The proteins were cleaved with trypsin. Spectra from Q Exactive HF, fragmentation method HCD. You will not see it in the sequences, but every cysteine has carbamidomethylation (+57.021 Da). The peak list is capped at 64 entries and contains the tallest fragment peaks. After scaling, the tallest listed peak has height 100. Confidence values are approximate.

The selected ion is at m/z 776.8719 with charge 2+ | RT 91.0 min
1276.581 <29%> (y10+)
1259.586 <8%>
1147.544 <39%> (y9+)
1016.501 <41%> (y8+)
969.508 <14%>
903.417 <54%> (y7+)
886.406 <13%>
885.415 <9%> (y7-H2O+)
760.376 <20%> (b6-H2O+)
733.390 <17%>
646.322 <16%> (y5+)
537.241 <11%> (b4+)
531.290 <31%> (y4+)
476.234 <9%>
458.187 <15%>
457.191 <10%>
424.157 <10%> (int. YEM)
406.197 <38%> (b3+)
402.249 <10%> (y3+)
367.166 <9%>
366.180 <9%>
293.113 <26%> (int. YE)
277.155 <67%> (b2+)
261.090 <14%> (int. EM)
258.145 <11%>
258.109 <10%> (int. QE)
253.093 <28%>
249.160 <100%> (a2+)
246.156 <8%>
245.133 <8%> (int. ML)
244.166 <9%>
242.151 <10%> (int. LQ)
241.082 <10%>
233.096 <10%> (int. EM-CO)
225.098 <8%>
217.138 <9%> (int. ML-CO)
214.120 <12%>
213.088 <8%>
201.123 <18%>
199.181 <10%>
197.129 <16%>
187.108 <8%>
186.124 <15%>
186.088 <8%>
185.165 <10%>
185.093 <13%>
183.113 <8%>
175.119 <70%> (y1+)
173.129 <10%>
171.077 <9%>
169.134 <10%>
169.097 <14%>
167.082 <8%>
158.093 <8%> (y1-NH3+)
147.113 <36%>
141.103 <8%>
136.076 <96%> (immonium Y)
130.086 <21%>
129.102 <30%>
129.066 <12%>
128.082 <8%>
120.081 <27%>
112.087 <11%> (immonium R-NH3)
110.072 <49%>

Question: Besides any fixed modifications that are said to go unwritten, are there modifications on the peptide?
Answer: No modification to report.

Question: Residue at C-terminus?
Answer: Residue: arginine (R).

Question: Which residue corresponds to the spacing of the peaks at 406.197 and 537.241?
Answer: Peak-to-peak difference 131.044; matches methionine (M), residue mass 131.040.

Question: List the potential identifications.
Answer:
1. LYEMLQEDEQVR: 0.99

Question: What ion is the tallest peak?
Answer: m/z 249.160 represents a2+, namely the first 2 residues (LY), charge 1+, minus CO.

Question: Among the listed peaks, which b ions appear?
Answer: b2, b3 and b4.

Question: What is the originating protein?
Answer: Transcriptional regulatory protein (taco-1, Q965T4, Caenorhabditis elegans), residues 264 to 275.

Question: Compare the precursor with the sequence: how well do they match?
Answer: Theory gives m/z 776.8692; the error is then +3.4 ppm.